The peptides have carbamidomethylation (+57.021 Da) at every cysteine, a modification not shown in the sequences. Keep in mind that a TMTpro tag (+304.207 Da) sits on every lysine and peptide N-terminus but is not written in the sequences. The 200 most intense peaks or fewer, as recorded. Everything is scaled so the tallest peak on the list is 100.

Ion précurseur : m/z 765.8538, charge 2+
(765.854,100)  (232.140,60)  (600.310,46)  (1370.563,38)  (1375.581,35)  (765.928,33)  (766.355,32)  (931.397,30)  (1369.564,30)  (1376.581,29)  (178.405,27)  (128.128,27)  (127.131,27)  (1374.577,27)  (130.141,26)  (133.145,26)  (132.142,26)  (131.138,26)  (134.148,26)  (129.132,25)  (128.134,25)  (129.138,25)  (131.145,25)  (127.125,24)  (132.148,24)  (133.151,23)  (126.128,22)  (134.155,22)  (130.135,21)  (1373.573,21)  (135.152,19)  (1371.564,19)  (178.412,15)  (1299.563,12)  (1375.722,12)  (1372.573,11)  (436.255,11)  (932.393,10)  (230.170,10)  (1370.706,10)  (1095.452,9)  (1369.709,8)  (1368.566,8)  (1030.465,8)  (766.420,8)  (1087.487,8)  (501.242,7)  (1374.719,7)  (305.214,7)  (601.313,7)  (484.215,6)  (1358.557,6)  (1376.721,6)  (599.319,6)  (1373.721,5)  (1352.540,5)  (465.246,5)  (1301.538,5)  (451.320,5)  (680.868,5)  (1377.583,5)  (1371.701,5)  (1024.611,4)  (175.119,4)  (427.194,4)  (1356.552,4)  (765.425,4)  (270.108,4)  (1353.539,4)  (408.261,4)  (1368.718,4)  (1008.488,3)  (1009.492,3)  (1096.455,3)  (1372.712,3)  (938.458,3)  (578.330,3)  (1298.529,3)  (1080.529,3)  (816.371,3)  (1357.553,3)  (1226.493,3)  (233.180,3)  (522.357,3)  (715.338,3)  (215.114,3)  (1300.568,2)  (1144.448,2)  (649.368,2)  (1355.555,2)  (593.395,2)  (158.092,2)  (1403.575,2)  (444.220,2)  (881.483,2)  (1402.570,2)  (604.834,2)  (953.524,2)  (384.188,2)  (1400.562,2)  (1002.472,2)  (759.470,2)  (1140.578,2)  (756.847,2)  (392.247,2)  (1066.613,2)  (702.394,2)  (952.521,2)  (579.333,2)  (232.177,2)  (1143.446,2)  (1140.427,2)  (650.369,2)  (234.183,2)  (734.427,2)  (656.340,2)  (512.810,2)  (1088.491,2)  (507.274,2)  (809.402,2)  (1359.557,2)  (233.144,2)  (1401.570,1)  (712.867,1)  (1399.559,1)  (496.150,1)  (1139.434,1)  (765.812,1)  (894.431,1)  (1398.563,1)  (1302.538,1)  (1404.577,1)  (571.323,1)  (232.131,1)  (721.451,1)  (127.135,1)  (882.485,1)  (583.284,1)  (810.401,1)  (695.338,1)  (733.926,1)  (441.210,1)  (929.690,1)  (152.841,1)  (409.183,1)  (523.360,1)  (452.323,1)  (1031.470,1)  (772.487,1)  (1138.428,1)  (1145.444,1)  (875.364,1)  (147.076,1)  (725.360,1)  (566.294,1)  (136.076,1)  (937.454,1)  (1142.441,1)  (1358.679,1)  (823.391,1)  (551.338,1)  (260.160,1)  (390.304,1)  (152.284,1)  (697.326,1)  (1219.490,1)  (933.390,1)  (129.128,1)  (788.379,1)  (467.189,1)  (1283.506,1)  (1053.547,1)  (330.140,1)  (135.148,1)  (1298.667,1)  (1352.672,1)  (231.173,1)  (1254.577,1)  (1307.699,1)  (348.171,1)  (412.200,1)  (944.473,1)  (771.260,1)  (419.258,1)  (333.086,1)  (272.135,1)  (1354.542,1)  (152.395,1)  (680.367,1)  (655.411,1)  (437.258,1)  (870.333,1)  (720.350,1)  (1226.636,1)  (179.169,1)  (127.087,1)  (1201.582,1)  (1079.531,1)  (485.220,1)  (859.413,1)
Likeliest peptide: MYGCDVGPDGR (high)
Monoisotopic mass: 1529.6927 Da | Intensity explained: 60% | Cleavages seen: 9 of 10 | From protein: HLA class I histocompatibility antigen, B alpha chain (HLA-B, P01889) | Peptide ends: one end was not made by the enzyme | Stretches of unproven order: P8-D9
What each peak is: 765.854 (precursor++); 232.140 (y2); 600.310 (y6); 766.355 (precursor++ iso1); 931.397 (b5); 128.128 (reporter ion); 127.131 (reporter ion); 130.141 (reporter ion); 133.145 (reporter ion); 132.142 (reporter ion); 131.138 (reporter ion); 134.148 (reporter ion); 129.132 (reporter ion); 128.134 (reporter ion); 129.138 (reporter ion); 131.145 (reporter ion); 127.125 (reporter ion); 132.148 (reporter ion); 133.151 (reporter ion); 126.128 (reporter ion); 134.155 (reporter ion); 130.135 (reporter ion); 135.152 (reporter ion); 1299.563 (b9); 436.255 (b1); 932.393 (b5 iso1); 1095.452 (y10); 1030.465 (b6); 1087.487 (b7); 501.242 (y5); 305.214 (intact tag); 601.313 (y6 iso1); 484.215 (y5-NH3); 599.319 (b2); 175.119 (y1); 427.194 (y4-NH3); 270.108 (int GPD); 408.261 (a1); 1096.455 (y10 iso1); 816.371 (b4); 715.338 (y7); 215.114 (y2-NH3); 1300.568 (b9 iso1); 158.092 (y1-NH3); 444.220 (y4); 1002.472 (a6); 756.847 (precursor-H2O++); 656.340 (b3); 1088.491 (b7 iso1); 233.144 (y2 iso1); 496.150 (int YGCD); 571.323 (a2); 127.135 (reporter ion); 583.284 (y6-NH3); 1031.470 (b6 iso1); 875.364 (y8); 136.076 (imm. Y); 697.326 (y7-H2O); 933.390 (b5 iso2); 129.128 (reporter ion); 788.379 (a4); 330.140 (y3-NH3); 135.148 (reporter ion); 333.086 (int GCD); 437.258 (b1 iso1); 485.220 (y5-NH3 iso1)

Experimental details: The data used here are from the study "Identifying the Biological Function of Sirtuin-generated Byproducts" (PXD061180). The sample was prepared from Homo sapiens. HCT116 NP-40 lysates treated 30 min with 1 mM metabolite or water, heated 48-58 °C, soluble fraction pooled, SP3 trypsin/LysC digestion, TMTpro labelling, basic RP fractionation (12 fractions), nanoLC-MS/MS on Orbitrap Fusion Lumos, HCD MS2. Sample conditions: strain: HCT116; material: cell lysate; extract: soluble fraction after 48-58 °C heat gradient; multiplexed treatments: water control, O-acetyl-ADP-ribose, ADP-ribose, nicotinamide, NAD, AMP (1 mM each). The peptides come from proteins digested with trypsin. Acquired on Orbitrap Fusion Lumos with HCD.